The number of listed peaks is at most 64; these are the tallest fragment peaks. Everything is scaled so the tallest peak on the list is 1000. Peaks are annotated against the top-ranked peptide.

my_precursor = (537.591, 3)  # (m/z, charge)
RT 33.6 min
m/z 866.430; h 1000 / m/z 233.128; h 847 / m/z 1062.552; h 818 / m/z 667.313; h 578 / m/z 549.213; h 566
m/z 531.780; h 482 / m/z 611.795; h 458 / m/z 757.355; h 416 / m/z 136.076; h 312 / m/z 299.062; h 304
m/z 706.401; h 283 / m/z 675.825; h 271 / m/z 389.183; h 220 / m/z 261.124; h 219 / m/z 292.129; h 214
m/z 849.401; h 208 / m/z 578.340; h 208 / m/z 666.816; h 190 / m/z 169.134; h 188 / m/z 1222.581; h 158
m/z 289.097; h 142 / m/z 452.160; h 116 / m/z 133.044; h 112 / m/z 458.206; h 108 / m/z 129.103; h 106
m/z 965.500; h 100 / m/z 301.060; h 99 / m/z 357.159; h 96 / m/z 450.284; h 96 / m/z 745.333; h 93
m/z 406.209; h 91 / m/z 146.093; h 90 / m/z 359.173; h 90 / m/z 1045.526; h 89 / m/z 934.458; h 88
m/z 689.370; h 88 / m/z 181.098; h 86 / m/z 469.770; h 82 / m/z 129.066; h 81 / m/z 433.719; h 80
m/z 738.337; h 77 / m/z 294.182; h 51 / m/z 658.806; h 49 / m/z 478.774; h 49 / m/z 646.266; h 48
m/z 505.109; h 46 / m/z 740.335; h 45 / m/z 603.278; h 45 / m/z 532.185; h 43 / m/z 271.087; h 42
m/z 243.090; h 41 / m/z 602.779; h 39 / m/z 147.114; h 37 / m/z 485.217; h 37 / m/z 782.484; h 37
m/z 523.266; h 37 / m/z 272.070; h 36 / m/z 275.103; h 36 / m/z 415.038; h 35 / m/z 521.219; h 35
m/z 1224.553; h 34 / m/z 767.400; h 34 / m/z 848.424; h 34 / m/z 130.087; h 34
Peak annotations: 129.103: y1-H2O, 130.087: y1-NH3, 133.044: imm. C(cam), 136.076: imm. Y, 147.114: y1, 233.128: a2, 261.124: b2, 289.097: int(QC(+57.02)), 292.129: int(YQ), 294.182: y2, 357.159: int(C(+57.02)PV), 389.183: b3, 433.719: y6^2+, 450.284: y3, 452.160: int(YQC(+57.02)), 485.217: int(QC(+57.02)PV), 521.219: a4, 523.266: y8-NH3^2+, 531.780: y8^2+, 532.185: b4-NH3, 549.213: b4, 578.340: y4, 603.278: y9-NH3^2+, 611.795: y9^2+, 646.266: b5, 667.313: y10-NH3^2+, 675.825: y10^2+, 689.370: y5-NH3, 706.401: y5, 745.333: b6, 757.355: y11^2+, 849.401: y6-NH3, 866.430: y6, 965.500: y7, 1045.526: y8-NH3, 1062.552: y8, 1222.581: y9
Top hit: PYQC(+57.02)PVC(+57.02)QQRFK (confidence 0.99)
PTMs: carbamidomethylation on C4 and carbamidomethylation on C7
Elemental formula: C70H107N21O19S2
Monoisotopic mass: 1609.7494 Da
Intensity explained: 80%
Source protein: Myc-associated zinc finger protein (MAZ, P56270)
Location: 306-317
Organism: Homo sapiens
Precursor neutral mass: 1609.751 Da

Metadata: Species of origin: Homo sapiens. The sample: strain: U2OS; extract: His10-SUMO-2 conjugate purification (denaturing). The proteins had been digested by trypsin. How were the ions fragmented? By HCD.